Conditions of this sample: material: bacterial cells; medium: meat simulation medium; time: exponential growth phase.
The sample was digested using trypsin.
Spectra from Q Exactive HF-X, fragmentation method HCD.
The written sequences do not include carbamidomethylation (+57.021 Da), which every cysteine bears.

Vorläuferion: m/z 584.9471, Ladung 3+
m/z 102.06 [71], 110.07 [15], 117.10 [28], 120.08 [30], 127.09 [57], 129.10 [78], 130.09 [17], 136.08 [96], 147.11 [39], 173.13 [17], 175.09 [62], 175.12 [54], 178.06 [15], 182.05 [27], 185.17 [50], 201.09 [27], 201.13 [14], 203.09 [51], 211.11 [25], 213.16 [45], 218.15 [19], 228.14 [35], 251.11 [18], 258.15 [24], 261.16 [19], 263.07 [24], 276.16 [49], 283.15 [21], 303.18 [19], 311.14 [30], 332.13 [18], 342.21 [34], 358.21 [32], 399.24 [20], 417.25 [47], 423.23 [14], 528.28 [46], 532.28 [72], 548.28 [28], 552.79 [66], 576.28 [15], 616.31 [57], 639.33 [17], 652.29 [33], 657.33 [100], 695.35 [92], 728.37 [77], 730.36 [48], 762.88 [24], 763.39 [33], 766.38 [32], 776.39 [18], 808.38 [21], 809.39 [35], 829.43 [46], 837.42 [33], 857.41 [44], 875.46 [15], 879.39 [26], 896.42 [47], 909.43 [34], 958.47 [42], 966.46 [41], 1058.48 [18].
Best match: RELEEAESNYDLER - 99%
Molecular formula: C72H113N21O30
Monoisotopic mass: 1751.7962 Da
Explained intensity: 35%
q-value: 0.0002
Species: Carnobacterium maltaromaticum
Precursor neutral mass: 1751.819 Da
Order not fixed by the main ion series: R1-L3, L12-E13
What each peak is:
175.12 y1
417.25 y3
532.28 y4
695.35 y5
809.39 y6
896.42 y7
399.24 b3
528.28 b4
657.33 b5
728.37 b6
857.41 b7
1058.48 b9
879.39 y7-17
102.06 imm(E)
136.08 imm(Y)
Apparently also in the isolation window: AMEAAFSEANK (2+), giving y1 147.11, b2 203.09, y2 261.16, b3 332.13, y5 548.28, y7 766.38, y8 837.42, y9 966.46